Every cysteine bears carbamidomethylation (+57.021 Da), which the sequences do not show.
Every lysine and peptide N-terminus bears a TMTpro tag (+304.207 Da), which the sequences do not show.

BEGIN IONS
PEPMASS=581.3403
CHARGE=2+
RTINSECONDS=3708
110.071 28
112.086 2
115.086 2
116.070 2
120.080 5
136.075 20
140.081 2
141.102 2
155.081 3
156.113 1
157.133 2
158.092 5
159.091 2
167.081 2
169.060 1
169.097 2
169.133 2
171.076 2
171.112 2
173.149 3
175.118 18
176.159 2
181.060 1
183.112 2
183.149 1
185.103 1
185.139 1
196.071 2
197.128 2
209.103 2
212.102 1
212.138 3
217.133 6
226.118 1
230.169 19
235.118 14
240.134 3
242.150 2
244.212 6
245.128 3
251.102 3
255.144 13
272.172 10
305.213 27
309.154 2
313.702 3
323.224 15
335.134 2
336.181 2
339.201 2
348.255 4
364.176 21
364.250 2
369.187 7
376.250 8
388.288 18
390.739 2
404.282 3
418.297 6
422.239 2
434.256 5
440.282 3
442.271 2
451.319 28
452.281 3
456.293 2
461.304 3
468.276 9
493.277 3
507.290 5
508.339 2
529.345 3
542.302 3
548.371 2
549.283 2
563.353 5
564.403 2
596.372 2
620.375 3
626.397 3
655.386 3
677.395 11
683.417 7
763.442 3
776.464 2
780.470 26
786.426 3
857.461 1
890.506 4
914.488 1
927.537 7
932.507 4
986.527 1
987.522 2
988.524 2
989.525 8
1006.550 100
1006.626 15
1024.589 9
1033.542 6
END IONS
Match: AMLGVNPR
P(correct): 0.99
Modified residues: only the fixed ones; Precursor error: -0.0 ppm; Matched intensity: 20%; Species: Mus musculus
Labelled peaks:
mz,ion
305.21,whole tag
175.12,y1
255.14,y2-NH3
677.40,b4
272.17,y2
376.25,b1
369.19,y3-NH3
158.09,y1-NH3
507.29,b2
348.26,a1
890.51,b6
786.43,y7
655.39,y6
542.30,y5
620.38,b3
112.09,immonium R-NH3
776.46,b5

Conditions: The analysed material came from Mus musculus. Conditions of this sample: material: chondrocytes; extract: total protein (unenriched); fraction: 12. The proteins underwent trypsin digestion. Acquisition was done on Orbitrap Fusion Lumos.